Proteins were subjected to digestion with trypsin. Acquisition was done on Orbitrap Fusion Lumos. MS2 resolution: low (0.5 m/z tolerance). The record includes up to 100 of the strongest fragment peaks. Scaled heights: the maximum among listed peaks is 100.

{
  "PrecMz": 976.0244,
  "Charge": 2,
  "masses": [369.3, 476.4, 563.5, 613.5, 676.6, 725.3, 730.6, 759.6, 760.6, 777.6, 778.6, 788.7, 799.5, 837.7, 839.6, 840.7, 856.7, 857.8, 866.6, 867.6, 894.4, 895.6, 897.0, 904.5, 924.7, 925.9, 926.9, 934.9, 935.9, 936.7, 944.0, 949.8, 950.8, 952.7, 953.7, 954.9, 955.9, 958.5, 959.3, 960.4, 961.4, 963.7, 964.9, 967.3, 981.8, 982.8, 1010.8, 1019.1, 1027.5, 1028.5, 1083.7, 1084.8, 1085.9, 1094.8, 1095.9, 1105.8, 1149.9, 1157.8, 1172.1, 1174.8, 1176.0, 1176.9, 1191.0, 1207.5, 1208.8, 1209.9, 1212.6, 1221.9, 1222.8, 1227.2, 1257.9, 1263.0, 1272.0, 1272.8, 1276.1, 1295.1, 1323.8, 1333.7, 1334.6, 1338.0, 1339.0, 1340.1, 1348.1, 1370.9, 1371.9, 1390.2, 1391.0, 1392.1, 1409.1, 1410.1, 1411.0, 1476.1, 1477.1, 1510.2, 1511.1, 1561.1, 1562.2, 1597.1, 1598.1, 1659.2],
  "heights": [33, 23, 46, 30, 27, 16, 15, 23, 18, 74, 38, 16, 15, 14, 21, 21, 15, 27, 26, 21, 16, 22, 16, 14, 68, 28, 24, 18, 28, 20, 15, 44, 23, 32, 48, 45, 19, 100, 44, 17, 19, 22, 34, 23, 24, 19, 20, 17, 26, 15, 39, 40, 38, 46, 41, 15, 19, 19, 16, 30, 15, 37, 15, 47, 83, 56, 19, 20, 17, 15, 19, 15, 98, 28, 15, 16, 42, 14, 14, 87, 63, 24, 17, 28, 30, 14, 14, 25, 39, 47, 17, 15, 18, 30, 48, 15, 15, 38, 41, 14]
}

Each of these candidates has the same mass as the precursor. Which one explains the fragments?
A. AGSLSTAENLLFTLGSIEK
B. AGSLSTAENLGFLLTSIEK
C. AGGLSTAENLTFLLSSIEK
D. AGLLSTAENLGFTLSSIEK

D, which is AGLLSTAENLGFTLSSIEK.

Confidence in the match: high
Peak assignments: 476.4 y4; 563.5 y5; 676.6 y6; 759.6 y7-H2O; 777.6 y7; 778.6 y7 isotope; 839.6 b9-H2O; 857.8 b9; 924.7 y8; 925.9 y8 isotope; 952.7 b10-H2O; 953.7 b10-NH3; 967.3 p-H2O++; 981.8 y9; 1010.8 b11-NH3; 1094.8 y10; 1157.8 b12-NH3; 1174.8 b12; 1176.0 b12 isotope; 1208.8 y11; 1209.9 y11 isotope; 1257.9 b13-H2O; 1338.0 y12; 1339.0 y12 isotope; 1370.9 b14-H2O; 1371.9 b14-NH3; 1409.1 y13; 1476.1 b15; 1477.1 b15 isotope; 1597.1 y15; 1598.1 y15 isotope; 1659.2 b17-NH3